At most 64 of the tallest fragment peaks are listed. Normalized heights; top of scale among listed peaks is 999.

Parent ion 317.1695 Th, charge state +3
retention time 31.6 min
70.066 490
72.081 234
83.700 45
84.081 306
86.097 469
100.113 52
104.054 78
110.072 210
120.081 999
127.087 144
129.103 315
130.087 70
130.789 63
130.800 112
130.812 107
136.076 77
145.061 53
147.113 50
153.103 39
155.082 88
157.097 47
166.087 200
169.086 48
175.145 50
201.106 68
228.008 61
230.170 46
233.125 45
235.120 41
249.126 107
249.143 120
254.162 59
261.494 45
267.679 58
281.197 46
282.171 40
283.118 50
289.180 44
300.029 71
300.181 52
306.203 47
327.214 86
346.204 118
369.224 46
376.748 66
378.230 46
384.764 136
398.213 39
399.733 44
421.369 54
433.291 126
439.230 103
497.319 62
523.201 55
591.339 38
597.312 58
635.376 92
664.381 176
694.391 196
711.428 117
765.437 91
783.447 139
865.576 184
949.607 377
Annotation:
* 70.066 = immonium P
* 72.081 = immonium V
* 84.081 = immonium K-NH3
* 104.054 = immonium M
* 110.072 = immonium H
* 127.087 = a2
* 155.082 = b2
* 398.213 = y7^2
* 439.230 = y4
* 664.381 = y6
Candidates:
* GPMPKPHSV (confidence 85%)
Modified residues: none; Molecular formula: C42H68N12O11S; Error: +1.6 ppm; Intensity explained: 24%; Bonds covered: 3 of 8; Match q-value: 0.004; Measured neutral mass: 948.487 Da; Order taken from the database: G1-P2, P4-K5, P6-V9

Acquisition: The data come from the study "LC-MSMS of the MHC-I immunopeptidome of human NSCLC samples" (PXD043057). The sample under study is from Homo sapiens. Sample conditions: material: lung tumor tissue; clinical group: non-small cell lung carcinoma; extract: MHC class I immunoprecipitation (W6/32), eluted peptides. The peptides under study were measured in the absence of a protease digestion step. The instrument used was orbitrap.